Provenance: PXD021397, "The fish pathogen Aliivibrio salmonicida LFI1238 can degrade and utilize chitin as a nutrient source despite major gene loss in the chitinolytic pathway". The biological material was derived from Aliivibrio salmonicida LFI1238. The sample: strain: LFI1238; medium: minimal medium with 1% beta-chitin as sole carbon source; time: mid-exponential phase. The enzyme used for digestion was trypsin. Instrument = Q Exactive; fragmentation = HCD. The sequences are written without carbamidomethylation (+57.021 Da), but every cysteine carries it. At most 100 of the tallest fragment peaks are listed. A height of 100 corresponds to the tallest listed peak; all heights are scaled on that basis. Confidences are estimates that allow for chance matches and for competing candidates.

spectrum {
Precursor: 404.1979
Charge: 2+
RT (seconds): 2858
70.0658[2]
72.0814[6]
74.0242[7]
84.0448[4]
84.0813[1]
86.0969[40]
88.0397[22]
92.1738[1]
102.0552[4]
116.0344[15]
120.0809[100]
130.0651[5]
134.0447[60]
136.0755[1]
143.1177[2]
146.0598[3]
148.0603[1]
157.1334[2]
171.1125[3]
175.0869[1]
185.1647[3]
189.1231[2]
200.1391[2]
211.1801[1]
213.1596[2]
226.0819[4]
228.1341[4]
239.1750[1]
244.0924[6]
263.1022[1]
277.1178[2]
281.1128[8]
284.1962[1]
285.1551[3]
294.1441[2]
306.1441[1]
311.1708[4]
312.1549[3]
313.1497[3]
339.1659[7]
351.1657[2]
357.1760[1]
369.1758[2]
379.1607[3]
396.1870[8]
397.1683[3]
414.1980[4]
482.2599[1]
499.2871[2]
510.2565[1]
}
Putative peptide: ENLGLFD
Estimated confidence: 0.99
Calculated mass: 806.3810 Da; Intensity explained: 83%; Bonds covered: 5 of 6; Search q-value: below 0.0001; Protein match: Glutaredoxin 1 (grxA, B6EHQ4); Neutral mass: 806.381 Da; Residues the ladder does not order: E1-N2
Ion assignments: imm(E-H2O) at 84.04; imm(L/I) at 86.10; imm(D) at 88.04; a_1 at 102.06; y_1-H2O at 116.03; imm(F) at 120.08; y_1 at 134.04; int. LG-CO at 143.12; int. LG at 171.11; int. NL-CO at 200.14; b_2-H2O at 226.08; int. NL at 228.13; b_2 at 244.09; y_2-H2O at 263.10; y_2 at 281.11; int. LGL at 284.20; int. NLG at 285.16; b_3-H2O at 339.17; b_3 at 357.18; b_4-H2O at 396.19; b_4-NH3 at 397.17; b_4 at 414.20; b_5-NH3 at 510.26